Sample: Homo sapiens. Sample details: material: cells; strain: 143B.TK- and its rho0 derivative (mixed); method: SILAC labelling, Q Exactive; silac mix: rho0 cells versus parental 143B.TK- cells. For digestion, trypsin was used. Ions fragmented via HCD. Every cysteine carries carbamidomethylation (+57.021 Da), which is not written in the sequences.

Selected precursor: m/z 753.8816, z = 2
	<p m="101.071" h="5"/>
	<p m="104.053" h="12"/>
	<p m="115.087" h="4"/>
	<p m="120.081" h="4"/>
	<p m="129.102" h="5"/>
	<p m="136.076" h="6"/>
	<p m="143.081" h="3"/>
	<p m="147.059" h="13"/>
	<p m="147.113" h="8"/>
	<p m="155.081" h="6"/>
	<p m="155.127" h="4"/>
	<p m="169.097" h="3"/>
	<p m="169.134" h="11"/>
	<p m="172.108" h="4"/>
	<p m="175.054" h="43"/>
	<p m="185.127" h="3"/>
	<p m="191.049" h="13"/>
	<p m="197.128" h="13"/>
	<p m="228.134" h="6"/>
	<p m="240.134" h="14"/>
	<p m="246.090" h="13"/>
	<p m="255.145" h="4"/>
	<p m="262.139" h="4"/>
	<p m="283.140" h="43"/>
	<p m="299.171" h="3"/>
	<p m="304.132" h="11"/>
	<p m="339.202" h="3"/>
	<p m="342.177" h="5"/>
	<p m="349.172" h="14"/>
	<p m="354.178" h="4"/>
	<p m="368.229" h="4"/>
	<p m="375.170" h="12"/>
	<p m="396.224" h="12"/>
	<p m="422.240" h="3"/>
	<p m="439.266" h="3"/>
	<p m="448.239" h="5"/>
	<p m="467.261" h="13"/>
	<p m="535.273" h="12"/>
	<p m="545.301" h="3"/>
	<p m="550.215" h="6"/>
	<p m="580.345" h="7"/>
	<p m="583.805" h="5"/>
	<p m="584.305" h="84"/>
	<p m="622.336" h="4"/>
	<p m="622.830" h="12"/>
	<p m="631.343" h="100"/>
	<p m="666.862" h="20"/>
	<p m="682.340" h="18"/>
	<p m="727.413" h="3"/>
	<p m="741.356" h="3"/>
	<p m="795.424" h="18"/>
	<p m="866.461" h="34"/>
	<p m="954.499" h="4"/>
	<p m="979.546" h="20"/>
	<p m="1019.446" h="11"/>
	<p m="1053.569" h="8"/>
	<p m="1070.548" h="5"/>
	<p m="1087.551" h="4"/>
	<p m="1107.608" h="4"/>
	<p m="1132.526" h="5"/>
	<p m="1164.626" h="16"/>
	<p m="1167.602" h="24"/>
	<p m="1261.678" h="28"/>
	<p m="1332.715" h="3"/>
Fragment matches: 147.113 = y_1, 262.139 = y_2, 349.172 = y_3, 448.239 = y_4, 535.273 = y_5, 682.340 = y_6, 795.424 = y_7, 866.461 = y_8, 979.546 = y_9, 1107.608 = y_10, 1164.626 = y_11, 1261.678 = y_12, 631.343 = y_12²⁺, 1332.715 = y_13, 666.862 = y_13²⁺, 175.054 = b_1, 246.090 = b_2, 129.102 = y_1-H2O, 545.301 = y_10-H2O²⁺, 622.336 = y_12-H2O²⁺, 622.830 = y_12-NH3²⁺, 147.059 = a_1, 155.081 = internal-PG, 169.097 = internal-AP, 185.127 = internal-LA, 283.140 = internal-PGQ, 299.171 = internal-GQL, 354.178 = internal-APGQ, 396.224 = internal-PGQL, 467.261 = internal-PGQLA, 580.345 = internal-PGQLAL, 101.071 = immonium Q, 104.053 = immonium M, 120.081 = immonium F
Rank 1: (carb)-MAPGQLALFSVSDK
Certainty: confident, 99%
Calculated monoisotopic mass: 1505.7548 Da
Bonds covered: 13 of 13
Organism: Homo sapiens
Residues the ladder does not order: none